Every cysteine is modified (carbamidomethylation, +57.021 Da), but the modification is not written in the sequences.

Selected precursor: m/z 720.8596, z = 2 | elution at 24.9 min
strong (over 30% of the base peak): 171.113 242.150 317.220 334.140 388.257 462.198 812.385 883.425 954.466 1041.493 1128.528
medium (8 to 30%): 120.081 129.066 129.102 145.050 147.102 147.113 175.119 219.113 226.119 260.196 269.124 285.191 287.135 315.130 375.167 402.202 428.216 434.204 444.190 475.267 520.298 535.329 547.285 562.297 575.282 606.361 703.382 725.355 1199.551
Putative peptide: IGAASSAASYSSAAAR - 99%
Mods: none
Calculated mass: 1439.7005 Da
Explained intensity: 40%
Backbone bonds with an ion: 11 of 15
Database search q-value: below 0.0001
Protein: C-type lectin domain-containing protein (CHLRE_35g759247v5, A0A2K3CMW7)
Protein positions: 581-596
Species: Chlamydomonas reinhardtii
Residues the ladder does not order: I1-G2, S12-A15
Peaks accounted for: 171.113 -> b2, 175.119 -> y1, 242.150 -> b3, 287.135 -> GAAS internal, 475.267 -> y5, 562.297 -> y6, 725.355 -> y7, 812.385 -> y8, 883.425 -> y9, 954.466 -> y10, 1041.493 -> y11, 1128.528 -> y12, 1199.551 -> y13

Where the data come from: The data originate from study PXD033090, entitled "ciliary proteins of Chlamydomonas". This sample is of Chlamydomonas reinhardtii origin. Cilia isolated by pH shock deciliation and sucrose gradient; RIPA lysis, acetone precipitation, reduction/alkylation, trypsin digestion in SDC; nano-LC C18 (EASY-nLC1200) on Q Exactive HF-X, DDA top 20 HCD; label-free quantification. Proteolysis was carried out with trypsin. Fragment ions were generated by HCD.